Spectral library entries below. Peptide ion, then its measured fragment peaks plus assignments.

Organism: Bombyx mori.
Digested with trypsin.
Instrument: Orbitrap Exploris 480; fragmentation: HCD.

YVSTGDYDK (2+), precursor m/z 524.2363
moz = 110.071; abundance = 11 | moz = 119.049; abundance = 2 | moz = 129.102; abundance = 24; ion = y1-H2O+ | moz = 130.086; abundance = 7; ion = y1-NH3+ | moz = 131.118; abundance = 2 | moz = 136.076; abundance = 100; ion = Imm-Y | moz = 143.082; abundance = 2 | moz = 147.113; abundance = 11; ion = y1+ |
moz = 175.119; abundance = 9 | moz = 189.087; abundance = 3; ion = internal ST | moz = 217.136; abundance = 3 | moz = 232.139; abundance = 2 | moz = 235.144; abundance = 53; ion = a2+ | moz = 257.139; abundance = 3 | moz = 262.140; abundance = 9; ion = y2+ | moz = 263.140; abundance = 8; ion = b2+ |
moz = 279.098; abundance = 3; ion = internal DY | moz = 285.136; abundance = 2 | moz = 310.177; abundance = 6 | moz = 322.187; abundance = 5 | moz = 343.124; abundance = 2 | moz = 361.136; abundance = 5; ion = internal STGD | moz = 425.203; abundance = 9; ion = y3+ | moz = 460.724; abundance = 2 |
moz = 509.249; abundance = 2 | moz = 526.274; abundance = 21 | moz = 597.255; abundance = 5; ion = y5+ | moz = 598.253; abundance = 6 | moz = 640.227; abundance = 2 | moz = 698.298; abundance = 3; ion = y6+ | moz = 699.304; abundance = 5 | moz = 767.427; abundance = 5 |
moz = 768.328; abundance = 2; ion = b7-H2O+ | moz = 785.332; abundance = 16; ion = y7+ | moz = 786.335; abundance = 39; ion = b7+ | moz = 810.399; abundance = 4 | moz = 850.429; abundance = 2 | moz = 885.403; abundance = 5 | moz = 914.485; abundance = 3 | moz = 921.452; abundance = 2
Reliability: 0.99

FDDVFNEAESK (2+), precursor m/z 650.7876
moz = 136.076; abundance = 68 | moz = 147.113; abundance = 41; ion = y1+ | moz = 157.134; abundance = 22 | moz = 159.092; abundance = 16 | moz = 175.120; abundance = 67 | moz = 185.129; abundance = 13 | moz = 187.108; abundance = 23 | moz = 191.119; abundance = 16 |
moz = 217.098; abundance = 28 | moz = 227.086; abundance = 16 | moz = 233.165; abundance = 23 | moz = 234.145; abundance = 31; ion = y2+ | moz = 235.108; abundance = 39; ion = a2+ | moz = 244.094; abundance = 14; ion = internal NE | moz = 244.165; abundance = 14 | moz = 261.160; abundance = 12 |
moz = 262.118; abundance = 11; ion = internal FN | moz = 263.103; abundance = 47; ion = b2+ | moz = 271.177; abundance = 18 | moz = 336.167; abundance = 38 | moz = 345.178; abundance = 12; ion = y3-H2O+ | moz = 363.188; abundance = 14; ion = y3+ | moz = 364.162; abundance = 49 | moz = 378.130; abundance = 100; ion = b3+ |
moz = 391.154; abundance = 10 | moz = 434.226; abundance = 27; ion = y4+ | moz = 449.204; abundance = 15 | moz = 563.268; abundance = 17; ion = y5+ | moz = 601.403; abundance = 13 | moz = 622.304; abundance = 16 | moz = 633.348; abundance = 11 | moz = 677.311; abundance = 38; ion = y6+ |
moz = 824.381; abundance = 78; ion = y7+ | moz = 839.393; abundance = 11 | moz = 923.450; abundance = 16; ion = y8+ | moz = 968.434; abundance = 13 | moz = 1038.475; abundance = 33; ion = y9+ | moz = 1039.474; abundance = 46 | moz = 1153.505; abundance = 22; ion = y10+ | moz = 1186.546; abundance = 11
Reliability: 0.99

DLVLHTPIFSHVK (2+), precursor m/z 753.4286
moz = 175.119; abundance = 10 | moz = 193.097; abundance = 21 | moz = 201.124; abundance = 17; ion = a2+ | moz = 221.092; abundance = 8 | moz = 229.119; abundance = 33; ion = b2+ | moz = 233.093; abundance = 6 | moz = 239.114; abundance = 9 | moz = 251.150; abundance = 7 |
moz = 261.160; abundance = 9 | moz = 278.114; abundance = 8 | moz = 285.156; abundance = 8 | moz = 289.157; abundance = 8 | moz = 307.141; abundance = 7 | moz = 328.188; abundance = 22; ion = b3+ | moz = 335.136; abundance = 11 | moz = 346.178; abundance = 9 |
moz = 376.188; abundance = 12 | moz = 403.199; abundance = 9 | moz = 420.225; abundance = 25 | moz = 446.275; abundance = 8 | moz = 517.311; abundance = 11 | moz = 524.291; abundance = 7; ion = y9-H2O++ | moz = 578.330; abundance = 8; ion = b5+ | moz = 588.349; abundance = 18 |
moz = 617.344; abundance = 6; ion = y5+ | moz = 659.385; abundance = 36 | moz = 679.379; abundance = 10; ion = b6+ | moz = 715.352; abundance = 6 | moz = 772.470; abundance = 28 | moz = 802.386; abundance = 8 | moz = 827.480; abundance = 29; ion = y7+ | moz = 887.495; abundance = 21 |
moz = 928.526; abundance = 18; ion = y8+ | moz = 1002.521; abundance = 32 | moz = 1059.545; abundance = 100 | moz = 1065.587; abundance = 14; ion = y9+ | moz = 1105.609; abundance = 6; ion = b10-H2O+ | moz = 1172.631; abundance = 9 | moz = 1178.668; abundance = 7; ion = y10+ | moz = 1286.676; abundance = 11
Reliability: 0.99

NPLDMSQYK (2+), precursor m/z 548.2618
moz = 120.081; abundance = 30 | moz = 129.102; abundance = 26; ion = y1-H2O+ | moz = 130.086; abundance = 16; ion = y1-NH3+ | moz = 136.076; abundance = 100; ion = Imm-Y | moz = 147.113; abundance = 27; ion = y1+ | moz = 165.055; abundance = 24 | moz = 169.134; abundance = 29 | moz = 173.129; abundance = 17 |
moz = 175.119; abundance = 15 | moz = 176.107; abundance = 15 | moz = 182.081; abundance = 43 | moz = 183.149; abundance = 22 | moz = 184.108; abundance = 15; ion = a2+ | moz = 195.077; abundance = 11; ion = b2-NH3+ | moz = 197.129; abundance = 14 | moz = 201.124; abundance = 16 |
moz = 221.129; abundance = 32 | moz = 249.124; abundance = 11 | moz = 262.086; abundance = 11 | moz = 289.162; abundance = 14 | moz = 308.161; abundance = 15; ion = b3-NH3+ | moz = 310.177; abundance = 25; ion = y2+ | moz = 420.102; abundance = 19 | moz = 491.246; abundance = 19 |
moz = 524.286; abundance = 10 | moz = 525.268; abundance = 32; ion = y4+ | moz = 531.236; abundance = 16 | moz = 623.360; abundance = 13 | moz = 647.319; abundance = 12 | moz = 648.321; abundance = 25 | moz = 649.324; abundance = 26 | moz = 656.309; abundance = 23; ion = y5+ |
moz = 748.400; abundance = 12 | moz = 771.336; abundance = 71; ion = y6+ | moz = 844.444; abundance = 12 | moz = 845.447; abundance = 21 | moz = 846.453; abundance = 24 | moz = 884.419; abundance = 29; ion = y7+ | moz = 894.419; abundance = 16 | moz = 981.456; abundance = 21
Reliability: 0.99

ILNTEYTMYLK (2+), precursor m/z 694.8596
moz = 147.113; abundance = 17; ion = y1+ | moz = 159.092; abundance = 7 | moz = 171.077; abundance = 4 | moz = 175.119; abundance = 10 | moz = 188.103; abundance = 7; ion = internal NT-CO | moz = 198.088; abundance = 4; ion = internal NT-H2O | moz = 199.181; abundance = 100; ion = a2+ | moz = 216.098; abundance = 14; ion = internal NT |
moz = 227.176; abundance = 34; ion = b2+ | moz = 228.135; abundance = 9; ion = internal LN | moz = 231.098; abundance = 4; ion = internal TE | moz = 249.160; abundance = 7 | moz = 260.197; abundance = 11; ion = y2+ | moz = 327.130; abundance = 4; ion = internal NTE-H2O | moz = 341.220; abundance = 6; ion = b3+ | moz = 345.141; abundance = 4; ion = internal NTE |
moz = 378.149; abundance = 4; ion = internal YTM-H2O | moz = 394.161; abundance = 5; ion = internal TEY | moz = 396.158; abundance = 8; ion = internal YTM | moz = 423.261; abundance = 18; ion = y3+ | moz = 554.302; abundance = 13; ion = y4+ | moz = 572.770; abundance = 5; ion = y9-H2O++ | moz = 573.266; abundance = 5; ion = y9-NH3++ | moz = 591.243; abundance = 6 |
moz = 609.249; abundance = 5 | moz = 655.351; abundance = 17; ion = y5+ | moz = 683.348; abundance = 4 | moz = 722.283; abundance = 6 | moz = 818.414; abundance = 30; ion = y6+ | moz = 869.435; abundance = 5 | moz = 885.345; abundance = 5 | moz = 886.332; abundance = 5 |
moz = 947.456; abundance = 18; ion = y7+ | moz = 1048.504; abundance = 21; ion = y8+ | moz = 1112.530; abundance = 6 | moz = 1144.536; abundance = 7; ion = y9-H2O+ | moz = 1145.526; abundance = 14; ion = y9-NH3+ | moz = 1162.546; abundance = 41; ion = y9+ | moz = 1258.604; abundance = 4; ion = y10-NH3+ | moz = 1275.630; abundance = 10; ion = y10+
Reliability: 0.99